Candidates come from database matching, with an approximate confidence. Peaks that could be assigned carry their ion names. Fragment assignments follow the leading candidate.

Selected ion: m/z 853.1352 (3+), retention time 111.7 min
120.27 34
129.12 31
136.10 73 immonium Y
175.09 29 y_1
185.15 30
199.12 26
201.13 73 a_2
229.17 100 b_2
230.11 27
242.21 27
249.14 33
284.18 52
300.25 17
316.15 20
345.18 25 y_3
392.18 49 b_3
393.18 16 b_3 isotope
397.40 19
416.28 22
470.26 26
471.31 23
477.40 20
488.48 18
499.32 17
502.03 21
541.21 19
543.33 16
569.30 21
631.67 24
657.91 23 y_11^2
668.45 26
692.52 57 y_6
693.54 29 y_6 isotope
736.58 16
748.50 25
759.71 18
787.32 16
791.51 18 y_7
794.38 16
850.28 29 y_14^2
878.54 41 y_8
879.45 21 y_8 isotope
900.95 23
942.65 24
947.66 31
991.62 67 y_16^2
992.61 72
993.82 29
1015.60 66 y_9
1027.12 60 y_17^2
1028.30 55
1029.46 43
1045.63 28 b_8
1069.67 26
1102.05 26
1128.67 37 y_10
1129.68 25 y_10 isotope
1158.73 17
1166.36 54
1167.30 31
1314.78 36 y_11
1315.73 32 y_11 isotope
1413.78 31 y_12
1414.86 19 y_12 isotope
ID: VEYIAPWWVVWLHSVPHLGLR
Conf.: 99%
Modified residues: none; Chemical formula: C127H181N31O26; Monoisotopic mass: 2556.3794 Da; Bonds covered: 15 of 20; Protein: Protein tweety homolog 2 (Ttyh2, Q3TH73); Location: 6-26; Species: Mus musculus; Measured neutral mass: 2556.384 Da; Order not shown by the fragments: V1-E2, P6-W7, P16-L18, G19-L20

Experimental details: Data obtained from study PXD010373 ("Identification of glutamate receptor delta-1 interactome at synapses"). This sample is of Mus musculus origin. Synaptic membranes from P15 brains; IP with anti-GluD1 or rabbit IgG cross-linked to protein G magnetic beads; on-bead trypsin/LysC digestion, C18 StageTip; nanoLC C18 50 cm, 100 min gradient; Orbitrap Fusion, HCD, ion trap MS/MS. Sample conditions: strain: Swiss; material: brain synaptic membrane fraction; time: postnatal day 15; extract: immunoprecipitation, on-bead tryptic digest. Protease: trypsin. Fragmentation by HCD; spectra measured on Orbitrap Fusion Lumos. MS2 resolution: low (0.5 m/z tolerance).